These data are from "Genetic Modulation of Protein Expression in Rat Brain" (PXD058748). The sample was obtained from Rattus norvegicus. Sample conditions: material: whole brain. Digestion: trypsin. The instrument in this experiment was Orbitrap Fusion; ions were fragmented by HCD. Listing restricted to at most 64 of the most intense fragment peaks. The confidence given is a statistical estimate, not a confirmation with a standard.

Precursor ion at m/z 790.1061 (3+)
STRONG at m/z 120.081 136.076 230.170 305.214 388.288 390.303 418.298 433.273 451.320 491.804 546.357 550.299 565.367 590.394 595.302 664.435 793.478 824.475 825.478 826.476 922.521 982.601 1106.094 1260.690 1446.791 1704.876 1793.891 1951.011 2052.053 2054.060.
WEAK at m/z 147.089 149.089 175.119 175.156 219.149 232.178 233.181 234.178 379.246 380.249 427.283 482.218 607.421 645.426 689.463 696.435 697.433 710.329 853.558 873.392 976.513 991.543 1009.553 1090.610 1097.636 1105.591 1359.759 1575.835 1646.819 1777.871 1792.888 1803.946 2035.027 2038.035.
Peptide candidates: {"[TMTpro]-IFVEESVYDEFVRK[TMTpro]": "99%"}
Molecular formula: C98[13C]14H172N20[15N]4O31
Calculated monoisotopic mass: 2367.2971 Da
Precursor mass error: -0.3 ppm
Share of listed intensity explained: 56%
Protein match: Aldehyde dehydrogenase 1A1 (Aldh1a1, P51647)
Taxon: Rattus norvegicus
Precursor neutral mass: 2367.296 Da
Residues whose order the peaks leave open: F11-V12
Matched peaks:
451.320: y1
607.421: y2
853.558: y4
427.283: y4++
982.601: y5
491.804: y5++
1097.636: y6
1260.690: y7
1359.759: y8
1446.791: y9
1575.835: y10
1704.876: y11
1803.946: y12
1951.011: y13
418.298: b1
565.367: b2
664.435: b3
793.478: b4
922.521: b5
1009.553: b6
590.394: y2-NH3
689.463: y3-NH3
991.543: b6-H2O
1090.610: b7-H2O
390.303: a1
120.081: imm(F)
136.076: imm(Y)
305.214: cleaved tag